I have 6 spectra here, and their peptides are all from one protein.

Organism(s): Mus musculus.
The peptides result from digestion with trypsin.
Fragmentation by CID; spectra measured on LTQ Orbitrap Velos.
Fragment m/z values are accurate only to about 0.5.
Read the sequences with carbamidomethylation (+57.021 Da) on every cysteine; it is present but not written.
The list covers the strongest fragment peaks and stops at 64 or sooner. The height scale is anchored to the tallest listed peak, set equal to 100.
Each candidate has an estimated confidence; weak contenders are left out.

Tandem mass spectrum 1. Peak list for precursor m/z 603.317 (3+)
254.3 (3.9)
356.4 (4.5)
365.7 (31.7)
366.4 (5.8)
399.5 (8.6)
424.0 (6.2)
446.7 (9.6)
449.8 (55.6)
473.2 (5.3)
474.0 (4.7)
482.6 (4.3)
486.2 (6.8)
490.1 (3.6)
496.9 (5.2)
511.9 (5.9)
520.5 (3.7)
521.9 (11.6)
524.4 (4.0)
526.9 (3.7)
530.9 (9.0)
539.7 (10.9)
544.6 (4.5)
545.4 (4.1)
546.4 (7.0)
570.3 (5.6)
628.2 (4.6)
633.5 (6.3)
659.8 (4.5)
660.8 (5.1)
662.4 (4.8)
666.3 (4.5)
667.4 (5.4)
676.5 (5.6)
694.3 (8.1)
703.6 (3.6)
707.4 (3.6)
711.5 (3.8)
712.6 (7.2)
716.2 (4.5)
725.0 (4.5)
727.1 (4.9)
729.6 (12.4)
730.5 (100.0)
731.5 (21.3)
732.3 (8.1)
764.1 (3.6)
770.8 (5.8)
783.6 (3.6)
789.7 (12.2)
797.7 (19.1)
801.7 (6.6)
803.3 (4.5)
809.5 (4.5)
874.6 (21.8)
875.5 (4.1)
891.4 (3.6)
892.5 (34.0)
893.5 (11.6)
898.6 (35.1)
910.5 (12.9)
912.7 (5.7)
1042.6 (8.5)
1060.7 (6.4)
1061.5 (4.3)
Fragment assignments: 399.5 is y3 +LTR[Label:13C(6)15N(4)], 546.4 is y4 +F, 633.5 is y5 +S, 730.5 is y6 +P, 365.7 is y6++, 801.7 is y7 +A, 898.6 is y8 +P, 449.8 is y8++, 725.0 is y13++, 789.7 is y14++ +E, 809.5 is b7, 910.5 is b8 +T, 783.6 is y7-H2O, 694.3 is b6-H2O, 892.5 is b8-H2O, 530.9 is b10-H2O++, 731.5 is y6 isotope, 893.5 is b8-H2O isotope
Suggested sequence: ETEDK[Label:13C(6)15N(2)]TPTPAPSFLTR[Label:13C(6)15N(4)] (0.99)

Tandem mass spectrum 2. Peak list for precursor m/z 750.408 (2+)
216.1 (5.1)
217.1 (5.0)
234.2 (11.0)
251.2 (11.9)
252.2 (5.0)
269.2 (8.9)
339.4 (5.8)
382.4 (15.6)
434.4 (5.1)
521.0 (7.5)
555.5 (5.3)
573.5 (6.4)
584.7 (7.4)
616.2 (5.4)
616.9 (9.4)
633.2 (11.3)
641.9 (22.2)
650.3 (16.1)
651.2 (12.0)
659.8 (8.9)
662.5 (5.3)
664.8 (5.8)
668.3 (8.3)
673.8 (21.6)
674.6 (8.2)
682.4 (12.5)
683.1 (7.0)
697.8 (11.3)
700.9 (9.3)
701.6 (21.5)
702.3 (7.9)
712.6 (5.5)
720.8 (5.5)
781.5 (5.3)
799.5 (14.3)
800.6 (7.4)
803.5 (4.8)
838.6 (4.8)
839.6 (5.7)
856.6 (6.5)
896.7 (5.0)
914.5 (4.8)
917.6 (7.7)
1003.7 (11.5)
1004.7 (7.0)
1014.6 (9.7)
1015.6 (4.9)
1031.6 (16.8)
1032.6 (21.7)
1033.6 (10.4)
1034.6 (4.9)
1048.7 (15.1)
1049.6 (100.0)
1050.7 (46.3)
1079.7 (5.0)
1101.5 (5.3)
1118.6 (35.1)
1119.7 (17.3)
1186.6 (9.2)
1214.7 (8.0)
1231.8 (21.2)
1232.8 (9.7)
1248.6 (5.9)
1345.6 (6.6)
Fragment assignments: 269.2 is y2 +NK[Label:13C(6)15N(2)], 382.4 is y3 +I, 701.6 is y6 +GFD, 1049.6 is y9 +PNH, 662.5 is b6, 799.5 is b7 +H, 856.6 is b8 +G, 1003.7 is b9 +F, 1118.6 is b10 +D, 1231.8 is b11 +I, 673.8 is b12++ +N, 251.2 is y2-H2O, 1031.6 is y9-H2O, 1032.6 is y9-NH3, 434.4 is b4-NH3, 781.5 is b7-H2O, 839.6 is b8-NH3, 1214.7 is b11-NH3, 800.6 is b7 isotope, 1004.7 is b9 isotope, 1033.6 is y9-NH3 isotope, 1050.7 is y9 isotope, 1119.7 is b10 isotope, 1232.8 is b11 isotope
Suggested sequence: SLNK[Label:13C(6)15N(2)]PNHGFDINK[Label:13C(6)15N(2)] (0.99)

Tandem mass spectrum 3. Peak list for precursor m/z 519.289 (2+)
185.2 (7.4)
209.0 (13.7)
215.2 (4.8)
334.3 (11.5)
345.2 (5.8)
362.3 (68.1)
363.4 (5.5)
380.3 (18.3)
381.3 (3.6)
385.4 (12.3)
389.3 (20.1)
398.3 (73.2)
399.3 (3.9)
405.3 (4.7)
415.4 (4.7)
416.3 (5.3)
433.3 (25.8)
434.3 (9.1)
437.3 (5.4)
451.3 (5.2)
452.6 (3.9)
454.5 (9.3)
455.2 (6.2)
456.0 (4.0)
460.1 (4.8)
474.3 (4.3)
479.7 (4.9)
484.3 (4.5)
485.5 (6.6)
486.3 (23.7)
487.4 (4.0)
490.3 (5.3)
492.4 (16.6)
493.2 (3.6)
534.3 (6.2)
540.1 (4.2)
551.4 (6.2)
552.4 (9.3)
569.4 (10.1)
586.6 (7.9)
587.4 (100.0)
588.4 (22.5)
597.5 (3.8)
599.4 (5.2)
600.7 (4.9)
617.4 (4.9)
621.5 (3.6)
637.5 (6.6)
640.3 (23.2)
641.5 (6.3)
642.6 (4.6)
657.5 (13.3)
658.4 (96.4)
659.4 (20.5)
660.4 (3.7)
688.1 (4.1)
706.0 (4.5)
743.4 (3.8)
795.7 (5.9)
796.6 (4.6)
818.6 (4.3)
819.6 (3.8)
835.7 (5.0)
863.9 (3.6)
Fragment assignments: 185.2 is y1 +R[Label:13C(6)15N(4)], 385.4 is y3 +SL, 486.3 is y4 +T, 587.4 is y5 +T, 658.4 is y6 +A, 398.3 is y7++ +H, 380.3 is b3 +ELH, 451.3 is b4 +A, 552.4 is b5 +T, 569.4 is y5-H2O, 640.3 is y6-H2O, 389.3 is y7-H2O++, 362.3 is b3-H2O, 433.3 is b4-H2O, 534.3 is b5-H2O, 215.2 is a2, 363.4 is b3-H2O isotope, 381.3 is b3 isotope, 434.3 is b4-H2O isotope, 487.4 is y4 isotope, 588.4 is y5 isotope, 659.4 is y6 isotope
Suggested sequence: ELHATTSLR[Label:13C(6)15N(4)] (0.99)

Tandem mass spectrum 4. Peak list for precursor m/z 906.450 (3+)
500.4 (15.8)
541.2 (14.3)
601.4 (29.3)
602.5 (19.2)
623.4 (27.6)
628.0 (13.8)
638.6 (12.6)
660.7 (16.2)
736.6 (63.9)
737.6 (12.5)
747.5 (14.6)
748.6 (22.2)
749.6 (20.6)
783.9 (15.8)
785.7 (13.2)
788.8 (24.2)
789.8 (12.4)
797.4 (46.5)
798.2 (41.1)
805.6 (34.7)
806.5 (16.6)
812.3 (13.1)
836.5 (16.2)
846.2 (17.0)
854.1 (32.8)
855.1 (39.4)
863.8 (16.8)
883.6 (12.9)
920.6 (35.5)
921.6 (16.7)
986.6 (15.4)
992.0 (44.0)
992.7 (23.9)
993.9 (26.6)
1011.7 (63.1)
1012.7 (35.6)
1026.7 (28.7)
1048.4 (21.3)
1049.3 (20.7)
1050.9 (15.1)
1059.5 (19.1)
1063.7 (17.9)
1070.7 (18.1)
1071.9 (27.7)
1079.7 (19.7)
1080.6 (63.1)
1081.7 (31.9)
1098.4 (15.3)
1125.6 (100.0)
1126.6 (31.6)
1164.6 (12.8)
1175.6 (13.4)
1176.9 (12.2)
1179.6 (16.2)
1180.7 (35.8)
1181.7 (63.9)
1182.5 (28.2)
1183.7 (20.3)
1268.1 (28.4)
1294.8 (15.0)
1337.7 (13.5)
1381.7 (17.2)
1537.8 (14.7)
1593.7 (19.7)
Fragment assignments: 500.4 is y4, 601.4 is y5 +T, 805.6 is y7 +GF, 1079.7 is y9 +CN, 1180.7 is y10 +T, 854.1 is y15++, 992.0 is y17++ +FQ, 1048.4 is y18++ +L, 623.4 is b5, 736.6 is b6 +L, 883.6 is b7 +F, 1011.7 is b8 +Q, 1125.6 is b9 +N, 1337.7 is b11 +PD, 1537.8 is b13 +SL, 748.6 is y13++ or y6, 737.6 is b6 isotope, 806.5 is y7 isotope, 1012.7 is b8 isotope, 1126.6 is b9 isotope
Suggested sequence: DR[Label:13C(6)15N(4)]NQVLFQNPDSLTCNGFTMALR[Label:13C(6)15N(4)] (0.99)

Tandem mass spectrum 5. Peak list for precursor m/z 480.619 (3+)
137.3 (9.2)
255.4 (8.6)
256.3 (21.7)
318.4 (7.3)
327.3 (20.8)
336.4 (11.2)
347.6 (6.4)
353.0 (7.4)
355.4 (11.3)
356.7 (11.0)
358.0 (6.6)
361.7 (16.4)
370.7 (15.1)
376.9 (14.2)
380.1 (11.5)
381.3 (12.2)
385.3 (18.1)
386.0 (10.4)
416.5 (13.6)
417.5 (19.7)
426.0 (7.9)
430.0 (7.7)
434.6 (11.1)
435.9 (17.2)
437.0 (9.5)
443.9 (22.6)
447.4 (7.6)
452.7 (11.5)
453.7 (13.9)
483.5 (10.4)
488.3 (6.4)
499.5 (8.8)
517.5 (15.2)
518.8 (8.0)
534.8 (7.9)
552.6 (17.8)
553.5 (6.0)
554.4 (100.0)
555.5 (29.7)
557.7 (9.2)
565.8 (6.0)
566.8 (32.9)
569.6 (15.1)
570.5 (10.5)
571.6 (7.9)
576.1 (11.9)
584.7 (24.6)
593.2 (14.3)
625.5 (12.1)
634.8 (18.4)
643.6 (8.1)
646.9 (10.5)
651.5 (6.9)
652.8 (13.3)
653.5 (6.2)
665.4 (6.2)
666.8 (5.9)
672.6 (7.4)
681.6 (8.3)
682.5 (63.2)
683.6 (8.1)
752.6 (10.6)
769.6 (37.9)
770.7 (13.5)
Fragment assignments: 256.3 is y2 +TK[Label:13C(6)15N(2)], 355.4 is y3 +V, 483.5 is y4 +Q, 554.4 is y5 +A, 682.5 is y6 +Q, 769.6 is y7 +S, 385.3 is y7++, 435.9 is y8++ +T, 336.4 is b6++, 380.1 is b7++ +S, 443.9 is b8++ +Q, 593.2 is b11++ +AQV, 665.4 is y6-NH3, 653.5 is b6-H2O, 137.3 is y1-H2O or b2++, 555.5 is y5 isotope, 683.6 is y6 isotope, 770.7 is y7 isotope
Suggested sequence: K[Label:13C(6)15N(2)]K[Label:13C(6)15N(2)]PEATSQAQVTK[Label:13C(6)15N(2)] (0.99)

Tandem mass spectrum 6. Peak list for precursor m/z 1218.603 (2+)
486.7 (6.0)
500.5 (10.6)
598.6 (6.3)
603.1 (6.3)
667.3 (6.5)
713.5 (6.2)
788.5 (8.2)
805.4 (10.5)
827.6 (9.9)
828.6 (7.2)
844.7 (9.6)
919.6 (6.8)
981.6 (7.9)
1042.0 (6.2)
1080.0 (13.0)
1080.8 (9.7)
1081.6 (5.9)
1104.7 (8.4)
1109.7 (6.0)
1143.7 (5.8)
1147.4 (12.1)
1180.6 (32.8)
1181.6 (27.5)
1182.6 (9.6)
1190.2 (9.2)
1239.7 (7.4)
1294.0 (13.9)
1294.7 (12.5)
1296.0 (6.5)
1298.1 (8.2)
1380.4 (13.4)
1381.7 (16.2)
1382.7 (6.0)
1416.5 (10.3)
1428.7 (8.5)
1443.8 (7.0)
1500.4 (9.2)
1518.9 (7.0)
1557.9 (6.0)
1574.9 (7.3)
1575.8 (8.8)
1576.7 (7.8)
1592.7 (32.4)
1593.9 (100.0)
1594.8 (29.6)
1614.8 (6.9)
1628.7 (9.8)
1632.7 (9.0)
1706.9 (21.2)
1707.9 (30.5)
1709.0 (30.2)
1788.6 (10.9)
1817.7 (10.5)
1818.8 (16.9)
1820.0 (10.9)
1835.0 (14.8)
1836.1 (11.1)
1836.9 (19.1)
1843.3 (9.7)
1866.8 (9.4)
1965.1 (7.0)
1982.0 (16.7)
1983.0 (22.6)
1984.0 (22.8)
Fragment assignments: 500.5 is y4, 805.4 is y7 +GFT, 919.6 is y8 +N, 1180.6 is y10 +TC, 1592.7 is y14, 1706.9 is y15 +N, 1835.0 is y16 +Q, 1982.0 is y17 +F, 844.7 is b7, 1143.7 is b10 +PDS, 788.5 is y7-NH3, 1574.9 is y14-H2O, 1575.8 is y14-NH3, 1965.1 is y17-NH3, 713.5 is b6-NH3, 827.6 is b7-NH3, 1239.7 is b11-NH3, 1614.8 is b14-NH3, 1818.8 is b16-NH3, 1181.6 is y10 isotope, 1576.7 is y14-NH3 isotope, 1820.0 is b16-NH3 isotope, 1983.0 is y17 isotope
Suggested sequence: NQVLFQNPDSLTCNGFTMALR[Label:13C(6)15N(4)] (0.99)

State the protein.
Methylcytosine dioxygenase TET1 (Tet1, Q3URK3).